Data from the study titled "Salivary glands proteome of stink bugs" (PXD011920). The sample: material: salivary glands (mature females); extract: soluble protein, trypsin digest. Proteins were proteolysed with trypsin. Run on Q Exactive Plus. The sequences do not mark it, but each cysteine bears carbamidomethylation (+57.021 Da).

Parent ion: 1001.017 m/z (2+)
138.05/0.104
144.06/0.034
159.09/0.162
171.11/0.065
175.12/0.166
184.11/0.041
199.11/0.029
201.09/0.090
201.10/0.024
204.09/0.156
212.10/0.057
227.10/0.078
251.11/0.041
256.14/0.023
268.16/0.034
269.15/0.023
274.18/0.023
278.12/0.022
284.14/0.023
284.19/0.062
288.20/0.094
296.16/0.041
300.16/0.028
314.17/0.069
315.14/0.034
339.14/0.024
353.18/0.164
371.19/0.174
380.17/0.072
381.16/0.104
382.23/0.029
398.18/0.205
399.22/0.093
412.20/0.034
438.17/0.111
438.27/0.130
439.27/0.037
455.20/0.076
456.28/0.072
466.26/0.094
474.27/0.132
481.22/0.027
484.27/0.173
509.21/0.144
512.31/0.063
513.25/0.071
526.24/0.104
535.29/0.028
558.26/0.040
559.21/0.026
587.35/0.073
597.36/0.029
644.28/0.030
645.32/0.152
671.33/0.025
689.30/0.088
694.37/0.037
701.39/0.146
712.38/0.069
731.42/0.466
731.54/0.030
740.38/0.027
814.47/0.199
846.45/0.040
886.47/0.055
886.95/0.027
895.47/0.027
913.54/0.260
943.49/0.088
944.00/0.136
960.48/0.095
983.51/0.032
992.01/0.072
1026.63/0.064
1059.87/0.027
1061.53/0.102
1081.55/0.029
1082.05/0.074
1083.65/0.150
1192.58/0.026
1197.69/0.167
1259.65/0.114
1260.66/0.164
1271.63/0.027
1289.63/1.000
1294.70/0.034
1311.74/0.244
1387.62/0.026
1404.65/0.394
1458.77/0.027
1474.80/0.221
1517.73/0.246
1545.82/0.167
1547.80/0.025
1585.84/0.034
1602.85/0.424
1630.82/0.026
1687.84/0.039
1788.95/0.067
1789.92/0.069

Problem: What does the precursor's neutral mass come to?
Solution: 2000.019 Da; that is (m/z − 1.00728) times 2.

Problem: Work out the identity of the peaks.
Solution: y1 = 175.12 | y2 = 274.18 | y4 = 535.29 | y6 = 731.42 | y7 = 846.45 | y8 = 960.48 | y9 = 1061.53 | y10 = 1192.58 | y11 = 1289.63 | y11++ = 645.32 | y12 = 1404.65 | y13 = 1517.73 | y14 = 1630.82 | y15 = 1687.84 | b2 = 201.09 | b3 = 314.17 | b4 = 371.19 | b5 = 484.27 | b6 = 597.36 | b7 = 712.38 | y12-NH3 = 1387.62 | b3-H2O = 296.16 | b4-H2O = 353.18 | b5-H2O = 466.26 | b7-H2O = 694.37 | a5 = 456.28 | p-H2O++ = 992.01 | int. IGL = 284.19 | int. GLLD = 399.22 | int. PMTND = 559.21

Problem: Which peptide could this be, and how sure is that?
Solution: EAIGLLDPMTNDPVNFVR - very likely